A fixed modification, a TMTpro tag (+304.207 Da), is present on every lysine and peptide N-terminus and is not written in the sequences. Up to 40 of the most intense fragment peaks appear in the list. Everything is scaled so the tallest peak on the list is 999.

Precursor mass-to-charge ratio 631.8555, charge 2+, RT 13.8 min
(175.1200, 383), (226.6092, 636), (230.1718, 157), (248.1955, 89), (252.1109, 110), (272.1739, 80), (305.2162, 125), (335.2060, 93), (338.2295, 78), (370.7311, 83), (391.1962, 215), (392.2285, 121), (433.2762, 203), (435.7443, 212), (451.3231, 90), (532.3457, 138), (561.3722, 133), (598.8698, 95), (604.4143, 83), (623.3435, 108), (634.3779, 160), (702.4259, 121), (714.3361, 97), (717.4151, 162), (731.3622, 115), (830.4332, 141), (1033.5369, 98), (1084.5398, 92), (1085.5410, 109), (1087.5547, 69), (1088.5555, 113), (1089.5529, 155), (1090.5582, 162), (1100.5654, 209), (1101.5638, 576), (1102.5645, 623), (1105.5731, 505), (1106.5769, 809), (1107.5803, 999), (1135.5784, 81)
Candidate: QVHNSFAR
Confidence in the match: secure, 99%
Next best: none
PTMs: only the fixed ones; Elemental formula: C49[13C]7H88N16[15N]2O15; Calculated mass: 1261.6852 Da; Precursor error: +8.9 ppm; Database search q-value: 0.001; Source protein: Ubiquitin carboxyl-terminal hydrolase isozyme L5 (Uchl5, Q9WUP7); Protein's organism: Mus musculus; Neutral mass: 1261.696 Da; Order not fixed by the main ion series: H3-N4, F6-A7
Labelled peaks:
y1 175.1200
y6 731.3622
y7 830.4332
b1 433.2762
b2 532.3457
b4(2+) 392.2285
b5(2+) 435.7443
y6-NH3 714.3361
p-NH3(2+) 623.3435
cleaved tag 305.2162

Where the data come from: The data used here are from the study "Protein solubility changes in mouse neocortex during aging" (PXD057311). Sampled organism(s): Mus musculus. The study examines how protein solubility changes in mouse neocortex during aging, profiling the insoluble proteome (insolubilome) as a readout of proteostasis. Neocortex tissue fractions from mice of different ages were labelled with 18-plex TMT, pooled and fractionated, so every run contains all conditions. Recorded for this sample: run type: fraction series; material: neocortex; fraction: basic pH fraction 64. Enzyme used for proteolysis: trypsin. Mass spectrometer: Orbitrap Exploris 480. Fragmentation method: HCD.